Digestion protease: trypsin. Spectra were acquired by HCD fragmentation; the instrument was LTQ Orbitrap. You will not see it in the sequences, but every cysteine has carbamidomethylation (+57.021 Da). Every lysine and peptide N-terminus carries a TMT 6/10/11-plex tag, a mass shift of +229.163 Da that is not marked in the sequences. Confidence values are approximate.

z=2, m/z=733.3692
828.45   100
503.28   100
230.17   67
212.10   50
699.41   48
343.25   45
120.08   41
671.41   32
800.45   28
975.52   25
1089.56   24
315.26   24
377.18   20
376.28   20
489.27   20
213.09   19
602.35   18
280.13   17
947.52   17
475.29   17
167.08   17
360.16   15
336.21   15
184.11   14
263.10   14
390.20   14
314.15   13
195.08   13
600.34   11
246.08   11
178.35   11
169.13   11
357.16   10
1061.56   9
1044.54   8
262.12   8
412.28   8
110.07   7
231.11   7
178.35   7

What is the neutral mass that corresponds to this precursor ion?
Mass (neutral) 1464.724 Da, computed as (m/z − 1.00728) × 2.

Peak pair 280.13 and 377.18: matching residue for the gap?
A residue mass of 97.05, that of proline (P), matches the observed gap of 97.05.

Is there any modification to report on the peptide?
No, nothing to report.

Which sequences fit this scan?
ICPVEFNPNF
Probability correct: 99%

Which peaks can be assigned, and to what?
828.45 [b5]; 503.28 [b2]; 230.17 [tag ion]; 212.10 [int. NP]; 699.41 [b4]; 343.25 [b1]; 120.08 [immonium F]; 671.41 [a4]; 800.45 [a5]; 975.52 [b6]; 1089.56 [b7]; 315.26 [a1]; 377.18 [y3]; 280.13 [y2]; 947.52 [a6]; 475.29 [a2]; 360.16 [y3-NH3]; 184.11 [int. NP-CO]; 263.10 [y2-NH3]; 600.34 [b3]; 357.16 [int. CPV]; 1061.56 [a7]; 262.12 [y2-H2O]

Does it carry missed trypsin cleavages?
Missed cleavages: none.